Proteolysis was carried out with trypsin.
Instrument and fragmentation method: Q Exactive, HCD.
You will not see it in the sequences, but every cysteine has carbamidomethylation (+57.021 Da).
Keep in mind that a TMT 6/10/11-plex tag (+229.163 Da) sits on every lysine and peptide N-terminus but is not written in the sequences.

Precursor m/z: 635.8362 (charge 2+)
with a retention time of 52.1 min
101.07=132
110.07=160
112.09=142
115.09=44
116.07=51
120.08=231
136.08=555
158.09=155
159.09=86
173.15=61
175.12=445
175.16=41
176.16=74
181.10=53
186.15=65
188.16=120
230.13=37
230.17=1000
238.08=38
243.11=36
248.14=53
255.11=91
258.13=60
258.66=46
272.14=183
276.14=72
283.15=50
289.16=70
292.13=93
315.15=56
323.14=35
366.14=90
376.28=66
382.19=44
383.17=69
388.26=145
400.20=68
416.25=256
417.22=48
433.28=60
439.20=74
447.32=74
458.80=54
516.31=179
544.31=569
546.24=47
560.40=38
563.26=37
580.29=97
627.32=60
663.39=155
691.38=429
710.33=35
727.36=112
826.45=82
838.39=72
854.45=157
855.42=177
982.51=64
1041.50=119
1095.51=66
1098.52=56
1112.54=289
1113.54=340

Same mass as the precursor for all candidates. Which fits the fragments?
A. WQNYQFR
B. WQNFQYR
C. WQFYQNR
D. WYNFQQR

WQFYQNR, choice C.

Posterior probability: 99%
Fragment matches:
* 101.07 = immonium Q
* 112.09 = immonium R-NH3
* 120.08 = immonium F
* 136.08 = immonium Y
* 158.09 = y1-NH3
* 159.09 = immonium W
* 175.12 = y1
* 230.17 = whole tag
* 243.11 = internal QN
* 248.14 = internal QF-CO
* 272.14 = y2-NH3
* 276.14 = internal QF
* 289.16 = y2
* 292.13 = internal YQ
* 388.26 = a1
* 400.20 = y3-NH3
* 416.25 = b1
* 417.22 = y3
* 439.20 = internal QFY
* 516.31 = a2
* 544.31 = b2
* 563.26 = y4-NH3
* 580.29 = y4
* 627.32 = parent-NH3²⁺
* 663.39 = a3
* 691.38 = b3
* 710.33 = y5-NH3
* 727.36 = y5
* 826.45 = a4
* 838.39 = y6-NH3
* 854.45 = b4
* 855.42 = y6
* 982.51 = b5